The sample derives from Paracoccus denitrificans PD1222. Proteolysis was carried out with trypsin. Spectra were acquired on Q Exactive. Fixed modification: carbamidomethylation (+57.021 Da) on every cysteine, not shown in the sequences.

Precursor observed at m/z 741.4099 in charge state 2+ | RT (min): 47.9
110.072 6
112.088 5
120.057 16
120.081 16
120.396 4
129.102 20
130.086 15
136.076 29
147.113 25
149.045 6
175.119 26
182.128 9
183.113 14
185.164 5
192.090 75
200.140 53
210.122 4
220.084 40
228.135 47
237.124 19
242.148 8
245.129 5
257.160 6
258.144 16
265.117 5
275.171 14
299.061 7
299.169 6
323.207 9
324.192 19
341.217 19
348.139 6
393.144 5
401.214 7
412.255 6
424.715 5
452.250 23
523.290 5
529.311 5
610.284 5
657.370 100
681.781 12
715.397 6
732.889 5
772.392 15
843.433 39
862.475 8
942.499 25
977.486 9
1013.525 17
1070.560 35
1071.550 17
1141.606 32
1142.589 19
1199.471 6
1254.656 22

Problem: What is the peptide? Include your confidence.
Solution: QVLAGAVADPATAAAR
Confidence: firm, 99%

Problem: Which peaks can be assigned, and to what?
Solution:
y1	175.119
y7	657.370
y8	772.392
y9	843.433
y10	942.499
y11	1013.525
y12	1070.560
y13	1141.606
b2	228.135
b3	341.217
b4	412.255
b2-18	210.122
b3-18	323.207
b3-17	324.192
b5-17	452.250
b6-17	523.290
a2	200.140
p-17^2	732.889
internal-LAG	242.148
internal-AGAV	299.169
R-17 immonium	112.088